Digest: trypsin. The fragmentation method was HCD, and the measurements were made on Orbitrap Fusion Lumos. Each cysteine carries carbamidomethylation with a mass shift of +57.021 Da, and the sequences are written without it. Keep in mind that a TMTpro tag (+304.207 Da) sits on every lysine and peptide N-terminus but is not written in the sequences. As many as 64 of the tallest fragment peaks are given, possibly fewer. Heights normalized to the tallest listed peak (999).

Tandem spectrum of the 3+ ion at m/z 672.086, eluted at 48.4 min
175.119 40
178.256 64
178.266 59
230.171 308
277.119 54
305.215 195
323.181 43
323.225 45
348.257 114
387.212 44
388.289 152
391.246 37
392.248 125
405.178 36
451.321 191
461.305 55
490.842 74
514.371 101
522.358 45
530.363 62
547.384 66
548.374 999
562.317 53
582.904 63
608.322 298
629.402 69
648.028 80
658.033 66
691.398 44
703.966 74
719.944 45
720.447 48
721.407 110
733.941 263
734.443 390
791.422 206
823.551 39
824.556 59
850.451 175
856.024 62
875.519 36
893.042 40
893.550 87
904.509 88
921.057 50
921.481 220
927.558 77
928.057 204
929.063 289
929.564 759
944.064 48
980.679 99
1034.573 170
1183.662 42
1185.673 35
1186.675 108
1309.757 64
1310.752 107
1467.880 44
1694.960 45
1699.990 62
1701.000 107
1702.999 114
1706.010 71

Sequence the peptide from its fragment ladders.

At charge 3+, a precursor m/z of 672.086 gives a neutral mass of 2013.236 Da.

The y ions, taken from the C-terminus, build up from water plus a proton (19.018):
y1 451.321: +432.303 = K(+304.21)
y2 548.374: +97.053 = P
y3 980.679: +432.305 = K(+304.21)
Difference between MH+ and the last y ion: 1033.56 = an open gap

b fragments, read from the N-terminus, starting with one proton (1.007):
b1 392.248: +391.241 = S with the terminal +304.21
b3 608.322: +216.074 = a gap (could be D + T, or E + S, in either order)
b4 721.407: +113.085 = L/I
b5 850.451: +129.044 = E
b6 921.481: +71.030 = A
b7 1034.573: +113.092 = L/I
Going from the last b ion to the whole peptide (MH+ minus water): 961.66 = an open gap

Partial sequence: S{216.074}LEALKPK. Each L may be isoleucine.

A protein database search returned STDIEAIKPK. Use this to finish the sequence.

216.074 Da is TD, whose residues add up to 216.075.
Its calculated mass is 2013.229 Da, and the precursor gives 2013.236.

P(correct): 0.99
Annotated peaks:
| m/z | ion |
|---|---|
| 451.321 | y1 |
| 548.374 | y2 |
| 980.679 | y3 |
| 490.842 | y3++ |
| 547.384 | y4++ |
| 582.904 | y5++ |
| 703.966 | y7++ |
| 392.248 | b1 |
| 608.322 | b3 |
| 721.407 | b4 |
| 850.451 | b5 |
| 921.481 | b6 |
| 1034.573 | b7 |
| 733.941 | b8++ |
| 530.363 | y2-H2O |
| 305.215 | cleaved tag |
| 734.443 | b8++ iso1 |